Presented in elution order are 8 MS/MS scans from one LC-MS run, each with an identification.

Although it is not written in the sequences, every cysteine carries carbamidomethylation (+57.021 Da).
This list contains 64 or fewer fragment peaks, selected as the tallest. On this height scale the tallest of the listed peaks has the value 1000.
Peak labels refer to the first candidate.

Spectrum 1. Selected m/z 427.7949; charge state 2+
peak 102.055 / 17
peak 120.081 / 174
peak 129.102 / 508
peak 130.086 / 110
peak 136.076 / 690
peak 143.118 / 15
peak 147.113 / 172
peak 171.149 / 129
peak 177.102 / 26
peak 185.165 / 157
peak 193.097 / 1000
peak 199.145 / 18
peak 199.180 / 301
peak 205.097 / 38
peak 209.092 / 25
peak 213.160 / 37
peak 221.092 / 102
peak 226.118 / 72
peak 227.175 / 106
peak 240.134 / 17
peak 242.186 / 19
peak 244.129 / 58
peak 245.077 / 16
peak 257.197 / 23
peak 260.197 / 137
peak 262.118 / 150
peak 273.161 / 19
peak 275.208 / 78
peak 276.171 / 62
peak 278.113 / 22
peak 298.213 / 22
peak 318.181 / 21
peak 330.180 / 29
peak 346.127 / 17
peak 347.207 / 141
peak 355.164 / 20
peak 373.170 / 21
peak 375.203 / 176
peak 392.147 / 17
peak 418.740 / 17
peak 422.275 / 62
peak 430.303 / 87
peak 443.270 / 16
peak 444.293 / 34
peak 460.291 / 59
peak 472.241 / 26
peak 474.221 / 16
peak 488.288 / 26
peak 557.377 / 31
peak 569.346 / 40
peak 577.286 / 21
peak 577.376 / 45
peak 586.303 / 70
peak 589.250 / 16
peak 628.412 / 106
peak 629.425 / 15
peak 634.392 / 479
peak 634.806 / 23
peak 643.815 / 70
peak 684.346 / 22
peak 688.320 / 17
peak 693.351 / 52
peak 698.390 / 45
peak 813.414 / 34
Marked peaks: 444.293 (y4); 557.377 (y5 +I); 628.412 (y6 +A); 227.175 (b2 +LL); 298.213 (b3 +A); 199.180 (a2)
Putative peptide: LLAIIVGR (0.90)
Calculated monoisotopic mass: 853.5749 Da | Matched intensity: 10% | Source protein: Metalloendopeptidase OMA1, mitochondrial (Oma1, Q9D8H7)
Probably mixed in: LLVVDKETDEFFKK, 4+, precursor 428.49. Ions: 147.113 (y1); 275.208 (y2); 422.275 (y3); 569.346 (y4); 698.390 (y5); 813.414 (y6)

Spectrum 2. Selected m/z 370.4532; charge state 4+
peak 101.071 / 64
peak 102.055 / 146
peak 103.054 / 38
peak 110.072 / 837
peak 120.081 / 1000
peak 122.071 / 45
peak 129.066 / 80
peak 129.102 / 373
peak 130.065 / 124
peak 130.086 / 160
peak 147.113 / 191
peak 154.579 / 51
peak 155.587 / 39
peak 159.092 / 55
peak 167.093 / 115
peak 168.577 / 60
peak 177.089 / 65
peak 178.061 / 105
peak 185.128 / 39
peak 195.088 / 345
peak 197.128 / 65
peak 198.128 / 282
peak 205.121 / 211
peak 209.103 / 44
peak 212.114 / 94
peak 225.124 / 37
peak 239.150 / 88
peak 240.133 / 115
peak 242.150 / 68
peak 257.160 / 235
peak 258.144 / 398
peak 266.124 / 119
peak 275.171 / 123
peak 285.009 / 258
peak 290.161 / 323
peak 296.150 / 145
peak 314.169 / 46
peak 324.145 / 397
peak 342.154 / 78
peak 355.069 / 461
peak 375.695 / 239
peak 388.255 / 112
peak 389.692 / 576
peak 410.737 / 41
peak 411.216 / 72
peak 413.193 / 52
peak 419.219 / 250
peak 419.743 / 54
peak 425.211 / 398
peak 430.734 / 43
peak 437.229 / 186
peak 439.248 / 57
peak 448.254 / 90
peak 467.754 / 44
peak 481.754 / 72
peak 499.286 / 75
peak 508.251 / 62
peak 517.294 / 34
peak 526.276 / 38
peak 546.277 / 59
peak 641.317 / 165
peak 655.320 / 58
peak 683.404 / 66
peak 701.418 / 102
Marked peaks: 147.113 (y1 +K); 275.171 (y2 +Q); 388.255 (y3 +I); 517.294 (y4 +E); 701.418 (y6 +AL); 419.743 (y7^2 +H); 448.254 (y8^2 +G); 324.145 (b2 +HW); 437.229 (b3 +L); 641.317 (b5 +FG); 389.692 (b6^2 +H); 425.211 (b7^2 +A); 481.754 (b8^2 +L); 546.277 (b9^2 +E); 129.102 (y1-H2O); 130.086 (y1-NH3); 257.160 (y2-H2O); 258.144 (y2-NH3); 499.286 (y4-H2O); 683.404 (y6-H2O); 410.737 (y7-H2O^2); 439.248 (y8-H2O^2); 419.219 (b3-H2O); 296.150 (a2); 167.093 (int. GH-CO); 185.128 (int. AL); 195.088 (int. GH); 209.103 (int. HA); 242.150 (int. IQ); 266.124 (int. GHA); 314.169 (int. ALE); 342.154 (int. FGH); 413.193 (int. FGHA); 101.071 (Imm-Q); 102.055 (Imm-E); 110.072 (Imm-H); 120.081 (Imm-F); 159.092 (Imm-W)
Putative peptide: HWLFGHALEIQK (0.99)
Calculated monoisotopic mass: 1477.7830 Da | Matched intensity: 70% | Source protein: Cytochrome P450 4B1 (Cyp4b1, Q64462)

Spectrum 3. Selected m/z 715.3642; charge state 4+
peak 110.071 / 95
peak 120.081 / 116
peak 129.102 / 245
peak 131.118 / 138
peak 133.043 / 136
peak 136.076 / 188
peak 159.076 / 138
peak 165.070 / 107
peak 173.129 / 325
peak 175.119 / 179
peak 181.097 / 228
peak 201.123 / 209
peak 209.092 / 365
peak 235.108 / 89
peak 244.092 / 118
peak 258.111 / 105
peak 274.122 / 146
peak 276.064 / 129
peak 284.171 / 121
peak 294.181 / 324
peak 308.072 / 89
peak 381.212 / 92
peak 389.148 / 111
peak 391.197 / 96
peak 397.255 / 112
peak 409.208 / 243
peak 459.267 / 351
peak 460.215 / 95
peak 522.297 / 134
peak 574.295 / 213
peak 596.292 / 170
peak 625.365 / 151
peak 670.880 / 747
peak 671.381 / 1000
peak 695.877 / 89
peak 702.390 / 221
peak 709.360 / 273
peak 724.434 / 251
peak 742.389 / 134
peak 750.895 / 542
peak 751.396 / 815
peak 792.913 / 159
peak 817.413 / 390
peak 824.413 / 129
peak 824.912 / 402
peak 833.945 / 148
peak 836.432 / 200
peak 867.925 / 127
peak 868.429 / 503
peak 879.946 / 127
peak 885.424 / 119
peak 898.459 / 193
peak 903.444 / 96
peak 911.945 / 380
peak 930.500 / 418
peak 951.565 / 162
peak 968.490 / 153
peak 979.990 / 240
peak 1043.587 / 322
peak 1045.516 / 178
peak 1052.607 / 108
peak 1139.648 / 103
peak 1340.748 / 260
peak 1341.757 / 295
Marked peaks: 284.171 (y2 +HK); 397.255 (y3 +L); 625.365 (y5 +EV); 724.434 (y6 +V); 951.565 (y9 +GGI); 1052.607 (y10 +T); 1139.648 (y11 +S); 274.122 (b2 +IC); 389.148 (b3 +D); 129.102 (y1-H2O); 110.071 (Imm-H); 120.081 (Imm-F); 133.043 (Imm-C(cam))
Putative peptide: ICDFSNASKPQTIQESTGGIVEVLHK (0.90)
Calculated monoisotopic mass: 2857.4280 Da | Matched intensity: 13% | Source protein: Peroxisomal multifunctional enzyme type 2 (Hsd17b4, P51660)

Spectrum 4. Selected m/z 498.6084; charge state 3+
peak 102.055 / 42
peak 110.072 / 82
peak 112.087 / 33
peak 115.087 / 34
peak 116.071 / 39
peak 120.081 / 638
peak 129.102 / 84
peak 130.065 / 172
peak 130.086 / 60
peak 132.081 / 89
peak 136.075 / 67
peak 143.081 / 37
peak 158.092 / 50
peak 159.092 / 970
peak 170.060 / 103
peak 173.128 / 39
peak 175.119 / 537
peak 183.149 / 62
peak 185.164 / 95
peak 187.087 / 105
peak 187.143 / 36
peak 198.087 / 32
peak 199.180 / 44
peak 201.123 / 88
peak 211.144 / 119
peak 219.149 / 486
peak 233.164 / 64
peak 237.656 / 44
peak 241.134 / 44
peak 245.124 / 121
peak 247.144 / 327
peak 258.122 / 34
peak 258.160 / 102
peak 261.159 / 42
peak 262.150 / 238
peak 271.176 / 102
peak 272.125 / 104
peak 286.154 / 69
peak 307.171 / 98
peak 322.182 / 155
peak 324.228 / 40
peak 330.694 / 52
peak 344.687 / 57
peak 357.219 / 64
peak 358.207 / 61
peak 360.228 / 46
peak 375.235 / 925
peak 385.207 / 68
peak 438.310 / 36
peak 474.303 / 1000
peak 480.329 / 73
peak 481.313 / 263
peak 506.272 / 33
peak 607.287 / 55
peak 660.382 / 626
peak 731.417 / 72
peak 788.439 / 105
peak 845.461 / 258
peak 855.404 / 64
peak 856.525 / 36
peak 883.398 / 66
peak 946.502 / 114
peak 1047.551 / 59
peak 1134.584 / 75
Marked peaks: 175.119 (y1 +R); 262.150 (y2 +S); 375.235 (y3 +I); 474.303 (y4 +V); 237.656 (y4^2); 660.382 (y5 +W); 330.694 (y5^2); 731.417 (y6 +A); 788.439 (y7 +G); 845.461 (y8 +G); 946.502 (y9 +T); 1047.551 (y10 +T); 1134.584 (y11 +S); 247.144 (b2 +VF); 360.228 (b3 +L); 158.092 (y1-NH3); 245.124 (y2-NH3); 357.219 (y3-H2O); 358.207 (y3-NH3); 322.182 (y5-NH3^2); 219.149 (a2); 173.128 (int. LS-CO); 201.123 (int. LS); 233.164 (int. FL-CO); 258.122 (int. AW); 258.160 (int. WV-CO); 261.159 (int. FL); 286.154 (int. WV); 112.087 (Imm-R-NH3); 120.081 (Imm-F); 159.092 (Imm-W)
Putative peptide: VFLSTTGGAWVISR (0.99)
Calculated monoisotopic mass: 1492.8038 Da | Matched intensity: 75% | Source protein: Flavin-containing monooxygenase 1 (Fmo1, P50285)

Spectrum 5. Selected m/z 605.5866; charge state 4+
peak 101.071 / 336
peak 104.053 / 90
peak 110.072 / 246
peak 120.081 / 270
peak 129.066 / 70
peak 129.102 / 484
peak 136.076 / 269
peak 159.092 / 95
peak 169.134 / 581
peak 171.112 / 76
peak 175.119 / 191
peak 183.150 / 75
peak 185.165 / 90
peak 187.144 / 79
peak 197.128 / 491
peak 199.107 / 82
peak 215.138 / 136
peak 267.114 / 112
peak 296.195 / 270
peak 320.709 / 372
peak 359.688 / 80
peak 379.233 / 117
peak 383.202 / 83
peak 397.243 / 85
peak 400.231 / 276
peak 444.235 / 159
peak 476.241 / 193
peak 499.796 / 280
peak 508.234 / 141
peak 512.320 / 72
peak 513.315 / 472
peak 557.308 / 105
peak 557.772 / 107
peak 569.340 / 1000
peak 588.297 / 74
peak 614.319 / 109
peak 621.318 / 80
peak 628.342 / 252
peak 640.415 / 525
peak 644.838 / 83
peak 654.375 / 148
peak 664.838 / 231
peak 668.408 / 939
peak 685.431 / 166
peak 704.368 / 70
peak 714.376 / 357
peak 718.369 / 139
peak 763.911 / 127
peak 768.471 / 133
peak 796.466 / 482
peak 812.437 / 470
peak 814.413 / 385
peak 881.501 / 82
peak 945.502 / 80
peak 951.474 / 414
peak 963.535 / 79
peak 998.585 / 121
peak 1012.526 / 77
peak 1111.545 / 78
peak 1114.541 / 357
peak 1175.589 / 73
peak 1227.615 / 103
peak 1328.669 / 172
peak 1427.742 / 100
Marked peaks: 175.119 (y1 +R); 400.231 (y3 +PQ); 513.315 (y4 +L); 628.342 (y5 +D); 814.413 (y6 +W); 951.474 (y7 +H); 476.241 (y7^2); 1114.541 (y8 +Y); 557.772 (y8^2); 1227.615 (y9 +L); 614.319 (y9^2); 1328.669 (y10 +T); 664.838 (y10^2); 1427.742 (y11 +V); 714.376 (y11^2); 763.911 (y12^2 +V); 812.437 (y13^2 +P); 512.320 (b4); 569.340 (b5 +G); 668.408 (b6 +V); 796.466 (b7 +Q); 383.202 (y3-NH3); 945.502 (b16-NH3^2); 640.415 (a6); 768.471 (a7); 169.134 (int. PV-CO); 171.112 (int. LG); 187.144 (int. TL-CO); 197.128 (int. PV); 215.138 (int. TL); 296.195 (int. PVV); 397.243 (int. PVVT); 101.071 (Imm-Q); 110.072 (Imm-H); 136.076 (Imm-Y); 159.092 (Imm-W)
Putative peptide: LRELGVQPVVTLYHWDLPQR (0.99)
Calculated monoisotopic mass: 2418.3172 Da | Matched intensity: 73% | Source protein: Klotho (Kl, O35082)

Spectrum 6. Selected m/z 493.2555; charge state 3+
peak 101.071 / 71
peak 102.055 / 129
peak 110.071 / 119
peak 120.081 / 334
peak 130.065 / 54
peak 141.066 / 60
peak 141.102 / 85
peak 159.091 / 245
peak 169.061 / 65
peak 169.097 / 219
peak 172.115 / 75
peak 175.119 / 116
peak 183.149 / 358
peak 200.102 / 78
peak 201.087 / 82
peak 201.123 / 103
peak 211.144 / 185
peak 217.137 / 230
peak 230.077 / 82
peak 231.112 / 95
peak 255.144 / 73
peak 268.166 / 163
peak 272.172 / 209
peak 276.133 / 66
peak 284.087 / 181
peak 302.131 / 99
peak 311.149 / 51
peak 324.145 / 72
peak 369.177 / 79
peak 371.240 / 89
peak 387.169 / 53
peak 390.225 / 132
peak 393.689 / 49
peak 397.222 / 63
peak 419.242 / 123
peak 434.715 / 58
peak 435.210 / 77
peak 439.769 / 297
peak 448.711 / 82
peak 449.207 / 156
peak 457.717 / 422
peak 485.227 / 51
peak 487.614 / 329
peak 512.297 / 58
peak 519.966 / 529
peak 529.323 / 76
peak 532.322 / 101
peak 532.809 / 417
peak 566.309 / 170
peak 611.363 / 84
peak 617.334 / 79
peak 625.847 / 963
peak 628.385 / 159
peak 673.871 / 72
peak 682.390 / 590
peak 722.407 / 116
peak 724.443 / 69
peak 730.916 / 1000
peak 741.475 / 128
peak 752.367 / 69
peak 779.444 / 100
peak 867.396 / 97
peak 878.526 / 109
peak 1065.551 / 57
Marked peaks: 175.119 (y1 +R); 272.172 (y2 +P); 419.242 (y3 +F); 566.309 (y4 +F); 752.367 (y6 +GE); 867.396 (y7 +D); 1065.551 (y9 +VV); 673.871 (y12^2 +IPA); 512.297 (b5); 611.363 (b6 +V); 255.144 (y2-NH3); 217.137 (a2); 102.055 (Imm-E); 120.081 (Imm-F)
Putative peptide: MIPAVVDGEFFPR (0.99)
Calculated monoisotopic mass: 1476.7435 Da | Matched intensity: 17%

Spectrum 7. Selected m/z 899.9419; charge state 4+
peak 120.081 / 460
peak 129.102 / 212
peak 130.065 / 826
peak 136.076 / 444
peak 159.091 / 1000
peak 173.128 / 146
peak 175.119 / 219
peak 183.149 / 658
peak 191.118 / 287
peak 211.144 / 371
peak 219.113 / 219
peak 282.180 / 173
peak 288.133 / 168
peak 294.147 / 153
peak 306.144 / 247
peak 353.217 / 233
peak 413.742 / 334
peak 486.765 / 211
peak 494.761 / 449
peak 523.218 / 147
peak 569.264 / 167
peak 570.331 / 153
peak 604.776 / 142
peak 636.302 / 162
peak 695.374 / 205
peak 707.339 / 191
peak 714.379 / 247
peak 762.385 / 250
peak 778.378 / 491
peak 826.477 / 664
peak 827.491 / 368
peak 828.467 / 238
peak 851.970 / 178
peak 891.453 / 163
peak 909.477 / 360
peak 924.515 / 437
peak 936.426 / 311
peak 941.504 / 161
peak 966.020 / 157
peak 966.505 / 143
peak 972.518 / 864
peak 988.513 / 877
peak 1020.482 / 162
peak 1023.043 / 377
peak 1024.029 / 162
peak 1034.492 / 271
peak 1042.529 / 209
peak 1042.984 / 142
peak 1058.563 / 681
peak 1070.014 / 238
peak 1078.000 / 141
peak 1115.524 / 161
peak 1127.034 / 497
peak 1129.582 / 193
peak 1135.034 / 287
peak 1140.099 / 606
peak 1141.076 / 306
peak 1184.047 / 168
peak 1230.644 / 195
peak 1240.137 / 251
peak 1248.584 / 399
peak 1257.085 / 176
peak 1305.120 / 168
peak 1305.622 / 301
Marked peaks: 294.147 (y2 +M[Oxidation]K); 523.218 (y4 +ND); 636.302 (y5 +I); 707.339 (y6 +A); 778.378 (y7 +A); 891.453 (y8 +I); 988.513 (y9 +P); 494.761 (y9^2); 936.426 (b15^2); 1034.492 (b17^2 +PV); 1070.014 (b18^2 +A); 1127.034 (b19^2 +N); 1248.584 (b21^2 +WG); 1305.120 (b22^2 +L); 129.102 (y1-H2O); 714.379 (y7-CH4SO); 924.515 (y9-CH4SO); 282.180 (int. PIA); 353.217 (int. PIAA); 120.081 (Imm-F); 136.076 (Imm-Y); 159.091 (Imm-W); 1305.622 (b22^2 isotope)
Putative peptide: SKDFRDYLMSTHFWGPVANWGLPIAAINDM[Oxidation]K (0.90)
Calculated monoisotopic mass: 3595.7381 Da | Matched intensity: 40% | Source protein: Mitochondrial pyruvate carrier 1 (Mpc1, P63030)

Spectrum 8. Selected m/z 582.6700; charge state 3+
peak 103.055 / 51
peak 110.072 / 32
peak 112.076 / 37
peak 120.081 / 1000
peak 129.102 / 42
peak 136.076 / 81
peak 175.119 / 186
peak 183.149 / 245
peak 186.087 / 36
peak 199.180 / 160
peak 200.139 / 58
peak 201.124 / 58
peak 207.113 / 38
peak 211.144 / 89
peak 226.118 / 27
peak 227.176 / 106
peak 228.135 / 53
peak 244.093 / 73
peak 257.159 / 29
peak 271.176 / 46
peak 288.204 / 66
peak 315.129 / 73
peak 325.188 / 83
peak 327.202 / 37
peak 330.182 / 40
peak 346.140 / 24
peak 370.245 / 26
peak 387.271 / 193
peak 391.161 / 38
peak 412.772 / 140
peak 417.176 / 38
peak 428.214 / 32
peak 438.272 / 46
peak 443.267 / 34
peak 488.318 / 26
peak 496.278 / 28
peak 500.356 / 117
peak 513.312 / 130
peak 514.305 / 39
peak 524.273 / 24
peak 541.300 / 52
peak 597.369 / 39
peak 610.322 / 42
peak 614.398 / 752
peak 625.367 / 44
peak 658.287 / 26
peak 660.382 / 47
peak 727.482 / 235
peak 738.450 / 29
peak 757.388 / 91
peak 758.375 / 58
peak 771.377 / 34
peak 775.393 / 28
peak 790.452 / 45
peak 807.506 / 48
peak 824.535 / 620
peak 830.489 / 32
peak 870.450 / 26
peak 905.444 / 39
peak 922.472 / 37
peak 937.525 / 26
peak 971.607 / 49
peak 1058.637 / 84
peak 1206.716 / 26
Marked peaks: 175.119 (y1 +R); 288.204 (y2 +L); 387.271 (y3 +V); 500.356 (y4 +I); 614.398 (y5 +N); 727.482 (y6 +I); 824.535 (y7 +P); 412.772 (y7^2); 971.607 (y8 +F); 1058.637 (y9 +S); 227.176 (b2 +LL); 541.300 (b5 +ANE); 775.393 (b7 +FS); 922.472 (b8 +F); 271.176 (y2-NH3); 370.245 (y3-NH3); 597.369 (y5-NH3); 807.506 (y7-NH3); 524.273 (b5-NH3); 757.388 (b7-H2O); 758.375 (b7-NH3); 905.444 (b8-NH3); 199.180 (a2); 183.149 (int. PI-CO); 186.087 (int. AN); 200.139 (int. IN-CO); 211.144 (int. PI); 228.135 (int. IN); 244.093 (int. NE); 315.129 (int. ANE); 325.188 (int. PIN); 327.202 (int. NIV); 391.161 (int. NEF); 428.214 (int. LANE); 438.272 (int. PINI); 120.081 (Imm-F)
Putative peptide: LLANEFSFPINIVLR (0.99)
Calculated monoisotopic mass: 1744.9876 Da | Matched intensity: 82% | Source protein: N-fatty-acyl-amino acid synthase/hydrolase PM20D1 (Pm20d1, Q8C165)

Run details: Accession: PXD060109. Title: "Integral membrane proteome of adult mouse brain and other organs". Sampled organism(s): Mus musculus. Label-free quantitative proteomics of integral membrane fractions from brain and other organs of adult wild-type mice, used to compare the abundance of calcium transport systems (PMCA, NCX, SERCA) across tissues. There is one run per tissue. Sample conditions: genotype: wild type; material: kidney; extract: integral membrane fraction (carbonate-extracted); time: adult. The protease here was trypsin.